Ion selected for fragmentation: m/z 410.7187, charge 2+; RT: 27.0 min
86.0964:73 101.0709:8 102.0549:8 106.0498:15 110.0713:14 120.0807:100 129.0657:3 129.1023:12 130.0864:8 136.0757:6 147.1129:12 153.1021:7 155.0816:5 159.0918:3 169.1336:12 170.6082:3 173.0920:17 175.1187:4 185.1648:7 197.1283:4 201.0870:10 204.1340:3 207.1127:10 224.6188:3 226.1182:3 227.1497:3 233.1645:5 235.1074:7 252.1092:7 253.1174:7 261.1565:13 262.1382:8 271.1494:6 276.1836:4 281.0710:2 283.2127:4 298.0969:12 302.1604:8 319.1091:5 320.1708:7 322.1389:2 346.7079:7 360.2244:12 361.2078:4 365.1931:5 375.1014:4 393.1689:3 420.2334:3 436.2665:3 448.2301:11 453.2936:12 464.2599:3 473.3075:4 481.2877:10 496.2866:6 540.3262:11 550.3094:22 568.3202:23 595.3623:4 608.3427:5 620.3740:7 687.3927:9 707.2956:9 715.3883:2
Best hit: RGGPISFS (95%)
PTMs: none
Bonds covered: 4 of 7
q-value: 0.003
Source protein: Myosin-10 (MYH10, P35580)
Location: 1930-1937
Residues the ladder does not order: R1-G3, P4-I5
Peak identities:
106.0498: y1
253.1174: y2
271.1494: b3
481.2877: b5
568.3202: b6
715.3883: b7
235.1074: y2-H2O
322.1389: y3-H2O
464.2599: b5-NH3
550.3094: b6-H2O
453.2936: a5
540.3262: a6
687.3927: a7
155.0816: GP internal
86.0964: imm(L/I)
120.0807: imm(F)

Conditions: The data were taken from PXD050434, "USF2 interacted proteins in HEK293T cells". The sample was sourced from Homo sapiens. The sample: strain: HEK293T; material: cells; genotype: overexpression of GFP-USF2; treatment: GFP-Trap pull-down (bait GFP-USF2); extract: GFP-Trap eluate. Enzyme: trypsin. Acquisition: HCD on Orbitrap Exploris 240.